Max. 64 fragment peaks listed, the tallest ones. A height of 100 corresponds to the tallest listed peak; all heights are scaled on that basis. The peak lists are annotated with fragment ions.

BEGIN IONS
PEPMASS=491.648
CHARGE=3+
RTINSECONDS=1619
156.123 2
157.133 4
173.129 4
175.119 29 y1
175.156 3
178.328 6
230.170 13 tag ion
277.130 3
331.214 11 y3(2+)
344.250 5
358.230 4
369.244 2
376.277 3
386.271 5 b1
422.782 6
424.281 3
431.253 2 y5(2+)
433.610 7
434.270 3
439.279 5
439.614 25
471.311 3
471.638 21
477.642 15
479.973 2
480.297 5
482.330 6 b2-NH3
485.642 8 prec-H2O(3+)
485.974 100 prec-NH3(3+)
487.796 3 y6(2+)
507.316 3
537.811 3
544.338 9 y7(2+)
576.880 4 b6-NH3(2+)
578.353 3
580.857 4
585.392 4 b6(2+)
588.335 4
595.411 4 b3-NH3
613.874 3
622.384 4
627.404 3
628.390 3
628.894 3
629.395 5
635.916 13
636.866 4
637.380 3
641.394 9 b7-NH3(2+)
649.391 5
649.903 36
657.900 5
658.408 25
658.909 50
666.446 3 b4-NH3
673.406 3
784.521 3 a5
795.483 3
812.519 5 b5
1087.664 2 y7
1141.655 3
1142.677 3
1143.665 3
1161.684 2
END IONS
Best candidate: (tmt)-RLLAEK(tmt)ER
P(correct): 0.99
PTMs: a TMT 6/10/11-plex tag on the N-terminus and a TMT 6/10/11-plex tag on K6; Formula: C59[13C]8H119N17[15N]2O17; Calculated monoisotopic mass: 1471.9240 Da; Bonds covered: 6 of 7; From protein: Prelamin-A/C (LMNA, P02545); Precursor neutral mass: 1471.922 Da; Stretches of unproven order: A4-E5

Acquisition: This one is from Homo sapiens. Digested with trypsin. Fragmentation by HCD; spectra measured on Orbitrap Fusion Lumos.